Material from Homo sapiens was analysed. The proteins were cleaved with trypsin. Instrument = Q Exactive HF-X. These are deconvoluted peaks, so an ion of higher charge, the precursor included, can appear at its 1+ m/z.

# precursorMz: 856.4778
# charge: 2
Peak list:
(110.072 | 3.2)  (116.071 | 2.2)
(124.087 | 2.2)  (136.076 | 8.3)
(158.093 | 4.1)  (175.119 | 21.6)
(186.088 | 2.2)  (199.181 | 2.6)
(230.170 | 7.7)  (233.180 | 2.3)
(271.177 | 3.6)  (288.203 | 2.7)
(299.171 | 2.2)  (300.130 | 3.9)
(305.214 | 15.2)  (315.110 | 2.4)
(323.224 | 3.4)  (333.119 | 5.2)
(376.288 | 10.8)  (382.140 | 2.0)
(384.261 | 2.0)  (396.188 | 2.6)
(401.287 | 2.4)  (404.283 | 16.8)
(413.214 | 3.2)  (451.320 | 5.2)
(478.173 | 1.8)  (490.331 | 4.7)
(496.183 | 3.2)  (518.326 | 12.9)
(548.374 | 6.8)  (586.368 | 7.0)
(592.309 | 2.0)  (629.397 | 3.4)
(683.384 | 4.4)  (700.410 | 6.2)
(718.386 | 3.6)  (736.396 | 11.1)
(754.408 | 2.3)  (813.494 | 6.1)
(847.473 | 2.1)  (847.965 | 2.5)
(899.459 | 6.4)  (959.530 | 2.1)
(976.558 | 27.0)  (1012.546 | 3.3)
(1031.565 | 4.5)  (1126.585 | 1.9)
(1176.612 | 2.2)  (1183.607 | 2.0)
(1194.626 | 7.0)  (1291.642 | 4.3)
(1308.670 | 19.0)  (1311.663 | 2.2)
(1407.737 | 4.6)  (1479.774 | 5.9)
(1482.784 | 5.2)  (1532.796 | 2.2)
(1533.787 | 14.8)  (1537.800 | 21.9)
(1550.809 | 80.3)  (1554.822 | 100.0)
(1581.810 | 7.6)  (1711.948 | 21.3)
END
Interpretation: [+304.2071]-VNW[+31.9898]YLNGQLIR (prob. 0.90)
Formula: C72[13C]7H123N19[15N]2O21 | Monoisotopic mass: 1710.9378 Da | Matched intensity: 45% | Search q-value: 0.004 | Observed mass: 1710.941 Da | Residues whose order the peaks leave open: none
Fragment matches: y1 175.12; y2 288.20; y3 401.29; y5 586.37; y6 700.41; y7 813.49; y8 976.56; y9 1194.63; y10 1308.67; b1 404.28; b2 518.33; b3 736.40; b4 899.46; b5 1012.55; b6 1126.59; b7 1183.61; b8 1311.66; y1-NH3 158.09; y2-NH3 271.18; y3-NH3 384.26; y6-NH3 683.38; y8-NH3 959.53; y10-NH3 1291.64; b3-H2O 718.39; a1 376.29; a2 490.33; parent-H2O 2+ 847.47; parent-NH3 2+ 847.97; parent 1711.95; int(GQL) 299.17; int(NGQ) 300.13; int(LNGQ) 413.21; int(NW[+31.9898]Y) 496.18; imm(Y) 136.08; cleaved tag 305.21